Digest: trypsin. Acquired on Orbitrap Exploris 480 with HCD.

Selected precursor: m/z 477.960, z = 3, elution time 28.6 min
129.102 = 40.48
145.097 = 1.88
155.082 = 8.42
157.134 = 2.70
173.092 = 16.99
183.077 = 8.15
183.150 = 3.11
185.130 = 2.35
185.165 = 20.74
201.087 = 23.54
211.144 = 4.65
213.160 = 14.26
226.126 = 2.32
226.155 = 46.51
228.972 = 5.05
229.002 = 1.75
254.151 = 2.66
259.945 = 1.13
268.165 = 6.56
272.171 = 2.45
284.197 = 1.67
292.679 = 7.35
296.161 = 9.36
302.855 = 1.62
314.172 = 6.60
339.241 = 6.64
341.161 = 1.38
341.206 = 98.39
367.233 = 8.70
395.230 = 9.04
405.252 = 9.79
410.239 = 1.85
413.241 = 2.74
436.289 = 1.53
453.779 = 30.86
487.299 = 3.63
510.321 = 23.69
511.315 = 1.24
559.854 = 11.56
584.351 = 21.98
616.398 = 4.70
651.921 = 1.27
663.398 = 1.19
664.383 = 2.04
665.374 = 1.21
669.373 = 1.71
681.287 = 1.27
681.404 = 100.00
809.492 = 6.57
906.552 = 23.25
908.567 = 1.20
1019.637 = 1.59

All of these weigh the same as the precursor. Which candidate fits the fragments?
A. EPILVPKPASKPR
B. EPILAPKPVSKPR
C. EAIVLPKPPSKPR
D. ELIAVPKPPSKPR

Pick C, EAIVLPKPPSKPR. The matched b and y ions number 3 for A, 4 for B, 18 for C and 11 for D.

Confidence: confident, 99%
Annotated peaks: y6 (681.40); y6 2+ (341.21); internal PK (226.16); y8 2+ (453.78); y9 2+ (510.32); b2 (201.09); y8 (906.55); y5 (584.35); internal IV-CO (185.17); a2 (173.09); internal IV (213.16); y10 2+ (559.85); y7 2+ (405.25); b3-H2O (296.16); b4-H2O (395.23); b7-H2O 2+ (367.23); b2-H2O (183.08); y5 2+ (292.68); internal LPK (339.24); b3 (314.17); y7 (809.49); y11 2+ (616.40); internal LP (211.14); y4 (487.30); internal LP-CO (183.15); b4 (413.24); internal AI-CO (157.13); y2 (272.17); internal AI (185.13); y6-NH3 (664.38); internal KPPS (410.24); internal AIV (284.20); y9 (1019.64); internal LPKP (436.29); y12 2+ (651.92); y6-H2O (663.40)